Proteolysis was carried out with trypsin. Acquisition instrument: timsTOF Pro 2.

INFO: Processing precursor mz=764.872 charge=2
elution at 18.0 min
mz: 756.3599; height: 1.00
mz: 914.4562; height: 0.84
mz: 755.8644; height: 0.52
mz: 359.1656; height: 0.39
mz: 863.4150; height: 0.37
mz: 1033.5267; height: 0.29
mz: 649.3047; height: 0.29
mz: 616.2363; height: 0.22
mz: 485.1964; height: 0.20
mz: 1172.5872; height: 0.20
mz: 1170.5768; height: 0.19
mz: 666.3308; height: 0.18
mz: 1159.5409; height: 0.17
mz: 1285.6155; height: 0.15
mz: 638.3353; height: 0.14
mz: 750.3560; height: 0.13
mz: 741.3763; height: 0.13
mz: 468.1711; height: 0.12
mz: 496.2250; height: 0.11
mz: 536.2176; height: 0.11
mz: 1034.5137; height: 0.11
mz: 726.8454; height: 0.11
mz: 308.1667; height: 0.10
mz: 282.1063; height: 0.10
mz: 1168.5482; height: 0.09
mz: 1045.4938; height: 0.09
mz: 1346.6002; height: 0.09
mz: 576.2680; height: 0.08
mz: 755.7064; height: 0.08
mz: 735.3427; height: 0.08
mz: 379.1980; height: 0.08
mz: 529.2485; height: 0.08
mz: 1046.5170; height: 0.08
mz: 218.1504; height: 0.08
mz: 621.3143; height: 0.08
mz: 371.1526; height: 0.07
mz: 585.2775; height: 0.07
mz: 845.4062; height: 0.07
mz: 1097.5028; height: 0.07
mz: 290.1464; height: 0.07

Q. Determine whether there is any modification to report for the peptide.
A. No modifications to list.

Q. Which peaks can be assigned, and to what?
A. 863.4150 (y7); 1033.5267 (y9 +GL); 1170.5768 (y10 +H); 1285.6155 (y11 +D); 359.1656 (b3 +SRD); 496.2250 (b4 +H); 666.3308 (b6 +GL); 1097.5028 (b10); 1168.5482 (b11 +A); 529.2485 (y4-NH3); 536.2176 (b5-NH3); 649.3047 (b6-NH3); 576.2680 (b11-NH3^2+); 638.3353 (a6); 755.8644 (precursor-H2O^2+); 756.3599 (precursor-NH3^2+)

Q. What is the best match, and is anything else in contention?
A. SRDHGLPGYNAWR
Chance of being right: 99%

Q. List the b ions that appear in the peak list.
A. b3, b4, b6, b10 and b11.

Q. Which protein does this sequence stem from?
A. Eosinophil peroxidase (Epx, P49290), residues 564 to 576; number of other genes with the same peptide: 1.

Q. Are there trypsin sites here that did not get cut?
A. Number missed: 1, directly after R2.